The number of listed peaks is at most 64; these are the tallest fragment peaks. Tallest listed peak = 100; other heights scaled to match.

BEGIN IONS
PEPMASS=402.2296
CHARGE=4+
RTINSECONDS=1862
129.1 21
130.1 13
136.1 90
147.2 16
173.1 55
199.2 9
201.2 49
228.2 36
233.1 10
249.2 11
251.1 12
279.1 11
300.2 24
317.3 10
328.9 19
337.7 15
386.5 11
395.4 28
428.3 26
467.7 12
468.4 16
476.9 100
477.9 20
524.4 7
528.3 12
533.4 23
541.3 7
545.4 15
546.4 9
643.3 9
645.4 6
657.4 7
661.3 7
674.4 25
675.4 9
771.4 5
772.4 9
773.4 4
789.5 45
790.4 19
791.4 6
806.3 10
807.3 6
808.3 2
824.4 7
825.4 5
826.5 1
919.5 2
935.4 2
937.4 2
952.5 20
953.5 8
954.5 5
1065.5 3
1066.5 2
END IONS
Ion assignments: 147.2 -> y1 | 545.4 -> y4 | 674.4 -> y5 | 337.7 -> y5++ | 789.5 -> y6 | 395.4 -> y6++ | 952.5 -> y7 | 476.9 -> y7++ | 1065.5 -> y8 | 533.4 -> y8++ | 201.2 -> b2 | 300.2 -> b3 | 428.3 -> b4 | 541.3 -> b5 | 129.1 -> y1-H2O | 528.3 -> y4-NH3 | 771.4 -> y6-H2O | 772.4 -> y6-NH3 | 173.1 -> a2 | 136.1 -> Imm-Y | 675.4 -> y5 13C | 773.4 -> y6-NH3 13C | 790.4 -> y6 13C | 953.5 -> y7 13C | 1066.5 -> y8 13C
Possible peptides: {"SIVQIIYDENRKK": "50%", "SLVQIIYDENRKK": "50%"}
The sequence fits with Ile and with Leu.
Precursor neutral mass: 1604.889 Da

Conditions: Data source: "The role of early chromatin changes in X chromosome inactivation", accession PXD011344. Organism(s): Mus musculus. Conditions of this sample: strain: TX1072 female embryonic stem cell line or derived clone; material: embryonic stem cell nuclear extract; extract: anti-FLAG immunoprecipitation, on-bead digest. Protease used: trypsin. Measured on Orbitrap Fusion (HCD). The fragment scans are low resolution (about ±0.5 m/z).